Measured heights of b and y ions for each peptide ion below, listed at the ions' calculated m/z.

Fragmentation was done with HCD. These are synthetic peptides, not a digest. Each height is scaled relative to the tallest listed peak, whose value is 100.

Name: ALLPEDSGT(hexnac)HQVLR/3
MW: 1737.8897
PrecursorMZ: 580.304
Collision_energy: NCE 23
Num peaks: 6
185.128 35 b2
298.213 16 b3
550.788 1 y8++
672.823 1 y10++
721.350 100 y11++
777.892 23 y12++

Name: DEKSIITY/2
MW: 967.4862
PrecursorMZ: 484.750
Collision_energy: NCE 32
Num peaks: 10
182.081 100 y1
245.077 6 b2
283.129 72 y2
373.172 11 b3
394.213 4 b7++
460.204 15 b4
573.288 33 b5
686.372 21 b6
724.424 5 y6
787.420 5 b7

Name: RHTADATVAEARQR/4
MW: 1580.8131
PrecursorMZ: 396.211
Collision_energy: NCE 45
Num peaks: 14
147.587 69 b2++
175.119 54 y1
198.111 46 b3++
265.662 47 y4++
291.143 19 b5++
294.167 100 b2
303.178 21 y2
365.701 27 y6++
395.215 11 b3
415.236 18 y7++
466.252 13 b4
581.279 35 b5
713.363 52 y13++
730.395 8 y6

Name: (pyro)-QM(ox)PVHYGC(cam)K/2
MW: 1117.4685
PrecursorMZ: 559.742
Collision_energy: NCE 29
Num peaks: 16
147.113 21 y1
259.075 38 b2
307.143 9 y2
332.647 11 y5++
356.127 7 b3
364.165 32 y3
430.708 100 y7++
455.196 9 b4
527.228 46 y4
592.255 18 b5
664.287 69 y5
755.318 9 b6
763.356 9 y6
812.340 4 b7
860.408 66 y7
972.370 10 b8

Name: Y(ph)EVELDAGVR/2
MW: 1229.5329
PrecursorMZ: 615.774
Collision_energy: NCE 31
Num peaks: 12
175.119 12 y1
274.187 2 y2
331.209 13 y3
373.080 93 b2
402.246 46 y4
472.148 13 b3
517.273 43 y5
601.191 7 b4
630.357 63 y6
759.400 100 y7
858.468 72 y8
987.511 4 y9